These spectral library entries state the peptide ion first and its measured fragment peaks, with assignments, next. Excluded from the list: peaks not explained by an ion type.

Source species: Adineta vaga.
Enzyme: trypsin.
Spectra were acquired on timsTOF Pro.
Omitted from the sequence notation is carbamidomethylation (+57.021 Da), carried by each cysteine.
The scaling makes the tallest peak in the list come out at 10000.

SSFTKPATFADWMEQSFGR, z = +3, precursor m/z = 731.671
```text
(232.142,406) = y2
(302.114,353) = internal-DW
(379.210,1014) = y3
(398.239,340) = internal-TKPA
(401.715,470) = b8-H2O^2+
(423.189,938) = b4
(466.243,3550) = y4
(475.246,656) = b9-H2O^2+
(512.226,829) = y8-NH3^2+
(520.734,355) = y8^2+
(551.284,835) = b5
(568.276,367) = b11-H2O^2+
(568.777,424) = b11-NH3^2+
(577.283,1700) = b11^2+
(594.300,6021) = y5
(603.279,378) = internal-PATFAD
(670.322,1752) = b12^2+
(691.381,289) = a7
(705.331,1121) = y6-H2O
(706.323,1200) = y6-NH3
(719.380,355) = b7
(723.340,10000) = y6
(726.004,798) = parent-NH3^3+
(735.840,457) = b13^2+
(800.368,479) = b14^2+
(802.410,1074) = b8-H2O
(820.423,1768) = b8
(821.861,551) = y14^2+
(836.373,374) = y7-H2O
(837.351,383) = y7-NH3
(854.382,6577) = y7
(927.940,333) = y16-NH3^2+
(936.446,546) = y16^2+
(949.474,454) = b9-H2O
(967.497,860) = b9
(1038.524,1074) = b10
(1040.461,1486) = y8
(1135.537,285) = b11-H2O
(1153.556,2566) = b11
(1155.493,1526) = y9
(1339.635,305) = b12
```
Assignment confidence: 0.99